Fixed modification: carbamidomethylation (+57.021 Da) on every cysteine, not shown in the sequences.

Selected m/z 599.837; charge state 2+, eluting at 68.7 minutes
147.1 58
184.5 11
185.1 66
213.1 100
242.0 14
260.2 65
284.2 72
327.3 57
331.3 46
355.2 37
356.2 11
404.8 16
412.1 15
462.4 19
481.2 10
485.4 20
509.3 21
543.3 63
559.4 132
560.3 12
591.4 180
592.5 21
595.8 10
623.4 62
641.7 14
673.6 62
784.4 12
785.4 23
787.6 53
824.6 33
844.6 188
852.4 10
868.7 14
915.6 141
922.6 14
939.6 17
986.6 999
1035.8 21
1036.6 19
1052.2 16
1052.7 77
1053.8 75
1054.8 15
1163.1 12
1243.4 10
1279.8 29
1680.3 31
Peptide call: LVAAGNNPMAIK
Certainty: high
Other possibilities: none in contention
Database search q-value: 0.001 | Protein: Chaperonin GroEL (groL, A0A975BD65) | Protein positions: 105-116 | Residues the ladder does not order: none
Peaks accounted for: y1 at 147.1, b2 at 213.1, y2 at 260.2, b3 at 284.2, a4 at 327.3, y3 at 331.3, b4 at 355.2, b4 isotope at 356.2, y4 at 462.4, b6-NH3 at 509.3, y11++ at 543.3, y5 at 559.4, y5 isotope at 560.3, b7-NH3 at 623.4, y6 at 673.6, y7 at 787.6, y8 at 844.6, y9 at 915.6, b10 at 939.6, y10 at 986.6, b11-NH3 at 1035.8, b11 at 1052.7

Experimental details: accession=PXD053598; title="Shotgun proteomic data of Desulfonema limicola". The analysed material came from Desulfonema limicola str. Jadebusen. Proteogenomic study of substrate-dependent catabolic and regulatory networks in the sulfate-reducing family Desulfobacteraceae. This dataset covers shotgun proteomes (soluble fraction) of Desulfonema limicola grown anaerobically with different organic substrates, here butyrate and a fatty acid mix, in biological replicates. Experimental condition: strain: Jadebusen; material: cells; extract: whole-cell urea/thiourea lysate, tryptic in-solution digest (shotgun). Digestion enzyme: trypsin. The mass spectrometer used for acquisition was Bruker Daltonics amaZon series. Fragment masses are of low resolution, good to about 0.5 m/z.